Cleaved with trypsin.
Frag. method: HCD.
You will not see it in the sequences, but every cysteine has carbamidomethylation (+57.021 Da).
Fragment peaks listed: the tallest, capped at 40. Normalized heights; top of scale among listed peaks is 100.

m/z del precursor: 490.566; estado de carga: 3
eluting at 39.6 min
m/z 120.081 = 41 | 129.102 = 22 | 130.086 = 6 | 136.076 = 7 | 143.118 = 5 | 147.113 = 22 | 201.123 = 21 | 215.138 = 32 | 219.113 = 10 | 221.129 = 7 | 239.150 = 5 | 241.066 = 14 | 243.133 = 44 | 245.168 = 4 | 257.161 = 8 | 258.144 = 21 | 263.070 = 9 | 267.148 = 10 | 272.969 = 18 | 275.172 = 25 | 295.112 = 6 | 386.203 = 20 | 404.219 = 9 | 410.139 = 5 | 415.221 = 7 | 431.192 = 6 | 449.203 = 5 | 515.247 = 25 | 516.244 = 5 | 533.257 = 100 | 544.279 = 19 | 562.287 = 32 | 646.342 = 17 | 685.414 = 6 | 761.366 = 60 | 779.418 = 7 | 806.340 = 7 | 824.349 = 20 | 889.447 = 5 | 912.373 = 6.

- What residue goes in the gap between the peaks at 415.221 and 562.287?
  Spacing 147.066 -> phenylalanine (F), residue mass 147.068.

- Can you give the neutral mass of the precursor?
  Mass (neutral) 1468.676 Da, computed as (m/z − 1.00728) × 3.

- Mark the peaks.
  - y1, 147.11
- y2, 275.17
- y3, 404.22
- y4, 533.26
- y5, 646.34
- y6, 761.37
- b2, 243.13
- b4, 415.22
- b5, 562.29
- b7, 824.35
- y1-H2O, 129.10
- y1-NH3, 130.09
- y2-H2O, 257.16
- y2-NH3, 258.14
- y3-H2O, 386.20
- y4-H2O, 515.25
- b5-H2O, 544.28
- b7-H2O, 806.34
- a2, 215.14
- int AF, 219.11
- int M[Oxidation]D, 263.07
- int FM[Oxidation], 295.11
- int FM[Oxidation]D, 410.14
- int ETAF, 449.20
- imm. F, 120.08

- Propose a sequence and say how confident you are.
  IETAFM[Oxidation]DIEEQK 99%